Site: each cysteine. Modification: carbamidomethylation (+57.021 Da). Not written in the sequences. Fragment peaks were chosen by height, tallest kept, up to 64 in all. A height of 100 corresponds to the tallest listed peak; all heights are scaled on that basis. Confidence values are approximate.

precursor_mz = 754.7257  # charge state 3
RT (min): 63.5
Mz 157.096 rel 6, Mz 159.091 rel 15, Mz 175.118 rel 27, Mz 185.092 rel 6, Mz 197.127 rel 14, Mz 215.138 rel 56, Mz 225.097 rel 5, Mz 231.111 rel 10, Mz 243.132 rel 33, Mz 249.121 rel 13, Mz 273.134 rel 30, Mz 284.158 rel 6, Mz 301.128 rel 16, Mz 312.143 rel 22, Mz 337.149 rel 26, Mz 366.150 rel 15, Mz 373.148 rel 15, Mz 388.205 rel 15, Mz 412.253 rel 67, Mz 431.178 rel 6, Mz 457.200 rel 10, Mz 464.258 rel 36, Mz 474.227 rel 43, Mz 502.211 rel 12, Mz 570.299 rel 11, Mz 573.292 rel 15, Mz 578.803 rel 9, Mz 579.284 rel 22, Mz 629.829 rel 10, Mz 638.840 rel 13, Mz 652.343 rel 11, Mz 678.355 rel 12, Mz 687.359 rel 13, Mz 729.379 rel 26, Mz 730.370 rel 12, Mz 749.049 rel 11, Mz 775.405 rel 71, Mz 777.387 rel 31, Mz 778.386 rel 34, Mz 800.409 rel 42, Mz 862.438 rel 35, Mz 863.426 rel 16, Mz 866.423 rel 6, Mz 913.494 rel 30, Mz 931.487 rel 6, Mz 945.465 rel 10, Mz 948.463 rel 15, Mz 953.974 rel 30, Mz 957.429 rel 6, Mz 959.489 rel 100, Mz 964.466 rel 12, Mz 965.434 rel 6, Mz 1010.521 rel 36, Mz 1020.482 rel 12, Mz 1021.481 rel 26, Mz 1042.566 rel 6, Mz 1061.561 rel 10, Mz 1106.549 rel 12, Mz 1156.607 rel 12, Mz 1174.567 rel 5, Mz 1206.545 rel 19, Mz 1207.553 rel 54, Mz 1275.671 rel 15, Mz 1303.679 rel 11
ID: ELISERWKNFPSPVDAAFR
Conf.: almost certain, 99%
Molecular formula: C104H156N28O29 | Calculated mass: 2261.1593 Da | Error: -1.8 ppm | Intensity explained: 47% | From protein: Hemopexin (HPX, P02790) | Observed mass: 2261.155 Da | Residues the ladder does not order: E1-L2, S4-K8, A16-F18
Explained peaks: internal PS-CO at 157.096, W immonium at 159.091, y1 at 175.118, internal PS at 185.092, internal PV at 197.127, a2 at 215.138, b2 at 243.132, internal SPV at 284.158, y7^2 at 388.205, y4 at 464.258, b9-NH3^2 at 570.299, b9^2 at 578.803, y5 at 579.284, b10^2 at 652.343, y6 at 678.355, precursor-NH3^3 at 749.049, y7 at 775.405, y8 at 862.438, y16-NH3^2 at 945.465, y16^2 at 953.974, y9 at 959.489, y17^2 at 1010.521, b8 at 1042.566, y10 at 1106.549, b9 at 1156.607, a10 at 1275.671, b10 at 1303.679

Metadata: The sample comes from Homo sapiens. Sample conditions: material: urine; method: MStern blot, Q Exactive, 75 min gradient, DDA. Proteolysis was carried out with trypsin. The data were collected using HCD fragmentation.